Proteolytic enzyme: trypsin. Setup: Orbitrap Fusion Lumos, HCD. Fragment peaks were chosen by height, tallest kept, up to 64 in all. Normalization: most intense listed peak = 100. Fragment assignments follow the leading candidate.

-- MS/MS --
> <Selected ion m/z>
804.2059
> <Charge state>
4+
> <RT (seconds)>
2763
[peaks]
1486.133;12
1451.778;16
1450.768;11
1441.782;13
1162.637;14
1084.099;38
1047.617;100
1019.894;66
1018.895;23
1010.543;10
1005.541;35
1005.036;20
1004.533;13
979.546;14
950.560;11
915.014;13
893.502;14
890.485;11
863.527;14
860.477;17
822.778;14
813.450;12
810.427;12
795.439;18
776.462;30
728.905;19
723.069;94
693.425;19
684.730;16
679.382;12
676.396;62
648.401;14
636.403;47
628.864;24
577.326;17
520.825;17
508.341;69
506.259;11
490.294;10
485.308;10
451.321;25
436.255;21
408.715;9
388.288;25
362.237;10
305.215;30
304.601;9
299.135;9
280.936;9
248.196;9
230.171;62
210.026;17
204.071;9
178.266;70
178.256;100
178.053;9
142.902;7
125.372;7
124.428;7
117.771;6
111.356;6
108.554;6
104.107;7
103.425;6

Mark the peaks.
- 451.321: y1
- 508.341: y2
- 636.403: y3
- 863.527: y5
- 950.560: y6
- 1047.617: y7
- 1162.637: y8
- 915.014: y11 2+
- 979.546: y12 2+
- 436.255: b1
- 485.308: b3 2+
- 520.825: b4 2+
- 628.864: b6 2+
- 728.905: b8 2+
- 810.427: b9 2+
- 684.730: b10 3+
- 1084.099: b11 2+
- 723.069: b11 3+
- 299.135: internal-PSN
- 305.215: tag ion

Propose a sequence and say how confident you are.
1. (+304.21)-MK(+304.21)TATDEAYK(+304.21)DPSNLQGK(+304.21), probability 0.99

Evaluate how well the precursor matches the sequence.
Taking 804.2037 as the calculated m/z, the error equals +2.7 ppm.

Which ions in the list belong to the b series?
b1, b3, b4, b6, b8, b9, b10 and b11.

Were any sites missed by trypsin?
The sequence shows 2: after K2 and K10.